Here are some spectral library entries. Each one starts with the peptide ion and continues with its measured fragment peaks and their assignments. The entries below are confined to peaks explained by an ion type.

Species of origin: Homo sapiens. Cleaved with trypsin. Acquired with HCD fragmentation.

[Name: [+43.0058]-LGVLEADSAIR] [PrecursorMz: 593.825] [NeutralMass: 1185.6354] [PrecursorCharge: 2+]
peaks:
129.10	31 "a1"
157.10	28 "b1"
157.13	2 "internal AI-CO"
175.12	23 "y1"
185.13	3 "internal AI"
214.12	73 "b2"
215.14	9 "internal LE-CO"
243.13	10 "internal LE"
270.18	8 "internal GVL"
271.18	6 "y2-NH3"
274.10	4 "internal ADS"
285.19	25 "a3"
288.20	4 "y2"
313.19	33 "b3"
314.17	3 "internal LEA"
345.14	3 "internal ADSA"
359.24	4 "y3"
426.27	3 "b4"
428.26	4 "y4-H2O"
446.27	46 "y4"
544.27	3 "y5-NH3"
561.30	14 "y5"
614.33	3 "y6-H2O"
632.34	47 "y6"
743.37	10 "y7-H2O"
761.38	67 "y7"
856.46	4 "y8-H2O"
874.46	100 "y8"
973.54	5 "y9"
1030.55	30 "y10"
How sure: 0.99

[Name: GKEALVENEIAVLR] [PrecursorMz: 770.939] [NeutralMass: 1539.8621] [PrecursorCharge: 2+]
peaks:
175.12	25 "y1"
186.12	52 "b2"
288.20	11 "y2"
297.16	23 "b3-H2O"
314.17	11 "internal EAL"
315.17	31 "b3"
357.18	9 "internal NEI"
386.20	29 "b4"
458.31	17 "y4"
471.29	13 "a5"
499.29	30 "b5"
570.36	10 "a6"
571.40	16 "y5"
598.36	20 "b6"
700.43	9 "y6"
814.48	35 "y7"
943.52	88 "y8"
1042.59	100 "y9"
1155.68	45 "y10"
1226.71	39 "y11"
1355.75	28 "y12"
How sure: 0.99

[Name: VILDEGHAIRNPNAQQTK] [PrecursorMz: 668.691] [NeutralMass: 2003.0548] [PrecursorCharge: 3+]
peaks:
147.11	9 "y1"
185.16	100 "a2"
213.16	44 "b2"
248.16	8 "y2"
359.19	7 "y3-NH3"
376.22	6 "y3"
575.31	5 "y5"
597.98	13 "y16+++"
598.31	17 "y16+++ M+1"
620.84	7 "y11++"
635.67	7 "y17+++"
717.88	20 "y13++"
773.39	8 "y14-H2O++"
782.40	29 "y14++"
786.41	9 "y7"
839.92	38 "y15++"
887.46	8 "y16-H2O++"
887.95	15 "y16-NH3++"
896.46	81 "y16++"
953.00	9 "y17++"
How sure: 0.99